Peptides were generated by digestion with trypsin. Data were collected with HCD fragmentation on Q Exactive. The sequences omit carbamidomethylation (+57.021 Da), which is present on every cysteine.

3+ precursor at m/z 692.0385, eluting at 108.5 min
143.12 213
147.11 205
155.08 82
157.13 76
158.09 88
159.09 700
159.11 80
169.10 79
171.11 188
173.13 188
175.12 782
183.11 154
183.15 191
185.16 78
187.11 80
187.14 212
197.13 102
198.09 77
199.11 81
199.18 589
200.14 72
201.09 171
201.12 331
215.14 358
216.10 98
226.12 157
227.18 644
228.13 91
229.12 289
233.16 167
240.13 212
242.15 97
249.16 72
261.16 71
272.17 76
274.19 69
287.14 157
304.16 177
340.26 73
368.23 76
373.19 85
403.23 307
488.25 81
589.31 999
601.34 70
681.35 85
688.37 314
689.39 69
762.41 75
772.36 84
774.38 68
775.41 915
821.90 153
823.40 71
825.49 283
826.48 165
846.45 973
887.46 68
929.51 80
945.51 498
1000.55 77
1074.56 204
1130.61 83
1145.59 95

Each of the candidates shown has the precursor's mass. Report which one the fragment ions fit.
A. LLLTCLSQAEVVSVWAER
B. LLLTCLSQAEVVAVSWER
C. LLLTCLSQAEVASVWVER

Choice C (LLLTCLSQAEVASVWVER). Compare the matched b and y ions: 11 for A, 11 for B and 15 for C.

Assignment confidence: 99%
Fragment ions: 175.12 -> y1 | 304.16 -> y2 | 403.23 -> y3 | 589.31 -> y4 | 688.37 -> y5 | 775.41 -> y6 | 846.45 -> y7 | 945.51 -> y8 | 1074.56 -> y9 | 1145.59 -> y10 | 227.18 -> b2 | 340.26 -> b3 | 601.34 -> b5 | 929.51 -> b8 | 1000.55 -> b9 | 158.09 -> y1-NH3 | 287.14 -> y2-NH3 | 199.18 -> a2 | 143.12 -> internal-VA-CO | 159.11 -> internal-SV-CO | 169.10 -> internal-SV-H2O | 171.11 -> internal-VA | 173.13 -> internal-LS-CO | 183.11 -> internal-LS-H2O | 187.11 -> internal-SV | 187.14 -> internal-LT-CO | 197.13 -> internal-LT-H2O | 198.09 -> internal-SQ-H2O | 201.09 -> internal-AE | 201.12 -> internal-LS | 215.14 -> internal-LT | 216.10 -> internal-SQ | 229.12 -> internal-EV | 373.19 -> internal-SVW | 488.25 -> internal-LLTC | 159.09 -> W immonium